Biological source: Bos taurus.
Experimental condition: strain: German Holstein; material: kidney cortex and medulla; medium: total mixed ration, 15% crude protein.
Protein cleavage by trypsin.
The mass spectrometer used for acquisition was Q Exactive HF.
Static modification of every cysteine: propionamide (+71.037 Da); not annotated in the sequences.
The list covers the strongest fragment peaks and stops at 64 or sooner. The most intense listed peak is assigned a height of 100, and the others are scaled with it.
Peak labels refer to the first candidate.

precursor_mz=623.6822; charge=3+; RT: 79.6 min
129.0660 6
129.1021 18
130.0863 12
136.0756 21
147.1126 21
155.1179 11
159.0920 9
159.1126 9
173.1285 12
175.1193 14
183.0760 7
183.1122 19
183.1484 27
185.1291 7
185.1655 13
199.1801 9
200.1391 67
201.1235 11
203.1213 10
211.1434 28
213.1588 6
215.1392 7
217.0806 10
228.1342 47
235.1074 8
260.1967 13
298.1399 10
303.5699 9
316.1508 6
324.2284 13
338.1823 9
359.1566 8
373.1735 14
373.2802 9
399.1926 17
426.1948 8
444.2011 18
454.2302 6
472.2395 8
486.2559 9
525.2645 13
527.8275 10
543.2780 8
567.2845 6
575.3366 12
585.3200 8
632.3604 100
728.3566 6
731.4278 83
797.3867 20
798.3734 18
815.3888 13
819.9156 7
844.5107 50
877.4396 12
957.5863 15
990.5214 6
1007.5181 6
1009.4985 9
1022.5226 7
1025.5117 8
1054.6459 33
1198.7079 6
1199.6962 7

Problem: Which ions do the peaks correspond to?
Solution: 147.1126 y1+; 260.1967 y2+; 373.2802 y3+; 575.3366 y5+; 632.3604 y6+; 731.4278 y7+; 844.5107 y8+; 1054.6459 y10+; 527.8275 y10++; 1198.7079 y12+; 228.1342 b2+; 543.2780 b5+; 728.3566 b7+; 815.3888 b8+; 129.1021 y1-H2O+; 130.0863 y1-NH3+; 426.1948 b4-H2O+; 525.2645 b5-H2O+; 1007.5181 b10-H2O+; 200.1391 a2+; 173.1285 internal-TV-CO; 183.1122 internal-TV-H2O; 183.1484 internal-PL-CO; 185.1655 internal-LV-CO; 201.1235 internal-TV; 211.1434 internal-PL; 213.1588 internal-LV; 217.0806 internal-DT; 298.1399 internal-DTV-H2O; 316.1508 internal-DTV; 324.2284 internal-PLL; 359.1566 internal-VGSD; 373.1735 internal-GSDL

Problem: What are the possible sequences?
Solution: NLDTVQGSPLLVGSDLLK
ID confidence: 0.99

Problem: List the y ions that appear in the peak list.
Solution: y1, y2, y3, y5, y6, y7, y8, y10 and y12.